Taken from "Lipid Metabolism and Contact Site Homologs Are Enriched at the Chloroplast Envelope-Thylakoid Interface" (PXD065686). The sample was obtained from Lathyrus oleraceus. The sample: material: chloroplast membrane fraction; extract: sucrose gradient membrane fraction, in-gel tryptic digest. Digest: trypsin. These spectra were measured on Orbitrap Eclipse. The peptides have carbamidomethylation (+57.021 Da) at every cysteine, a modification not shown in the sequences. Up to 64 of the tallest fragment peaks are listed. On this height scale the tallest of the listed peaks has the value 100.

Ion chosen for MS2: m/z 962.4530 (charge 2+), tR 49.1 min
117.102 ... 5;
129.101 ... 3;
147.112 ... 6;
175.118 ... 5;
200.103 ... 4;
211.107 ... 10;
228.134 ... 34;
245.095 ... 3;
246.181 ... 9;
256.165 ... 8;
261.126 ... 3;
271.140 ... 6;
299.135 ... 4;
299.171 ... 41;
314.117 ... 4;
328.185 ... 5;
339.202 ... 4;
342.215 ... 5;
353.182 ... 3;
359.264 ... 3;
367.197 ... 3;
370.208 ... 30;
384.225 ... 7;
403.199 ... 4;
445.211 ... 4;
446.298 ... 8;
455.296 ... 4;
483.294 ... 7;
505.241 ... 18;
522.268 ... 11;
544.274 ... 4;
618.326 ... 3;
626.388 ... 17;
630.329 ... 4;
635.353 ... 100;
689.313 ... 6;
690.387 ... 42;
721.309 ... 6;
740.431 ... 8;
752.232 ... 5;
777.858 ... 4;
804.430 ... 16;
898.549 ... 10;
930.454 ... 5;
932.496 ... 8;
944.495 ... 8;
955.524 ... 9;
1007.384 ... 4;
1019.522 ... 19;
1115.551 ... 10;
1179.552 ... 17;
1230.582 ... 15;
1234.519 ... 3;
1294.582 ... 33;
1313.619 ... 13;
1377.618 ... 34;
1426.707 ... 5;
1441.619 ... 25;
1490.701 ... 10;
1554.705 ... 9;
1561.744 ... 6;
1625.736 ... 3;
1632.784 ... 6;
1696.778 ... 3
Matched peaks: 129.101 [y1-H2O] | 147.112 [y1] | 200.103 [internal-QA] | 211.107 [b2-NH3] | 228.134 [b2] | 245.095 [internal-PM[Oxidation]] | 246.181 [y2] | 256.165 [internal-AAI] | 261.126 [internal-IM[Oxidation]] | 271.140 [internal-QAA] | 299.171 [b3] | 342.215 [a4] | 353.182 [b4-NH3] | 359.264 [y3] | 370.208 [b4] | 384.225 [internal-QAAI] | 403.199 [internal-AAIM[Oxidation]] | 445.211 [internal-PM[Oxidation]SI] | 446.298 [y4] | 455.296 [a5] | 483.294 [b5] | 626.388 [y6-CH4SO] | 630.329 [b6] | 689.313 [y12-CH4SO^2+] | 690.387 [y6] | 721.309 [y12^2+] | 740.431 [y7-CH4SO] | 777.858 [y13^2+] | 804.430 [y7] | 930.454 [precursor-CH4SO^2+] | 932.496 [y8] | 955.524 [y9-CH4SO] | 1019.522 [y9] | 1115.551 [y10-CH4SO] | 1179.552 [y10] | 1230.582 [y11-CH4SO] | 1234.519 [b11] | 1294.582 [y11] | 1377.618 [y12-CH4SO] | 1441.619 [y12] | 1490.701 [y13-CH4SO] | 1554.705 [y13] | 1561.744 [y14-CH4SO] | 1625.736 [y14] | 1632.784 [y15-CH4SO] | 1696.778 [y15]
Sequence: VQAAIM[Oxidation]DCSQNPM[Oxidation]SIVK
Chance of being right: 0.99
Not ruled out: none
Mods: oxidation on M6 and oxidation on M13 | Calculated monoisotopic mass: 1922.8900 Da | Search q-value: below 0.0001 | Residues the ladder does not order: V1-Q2, P12-M13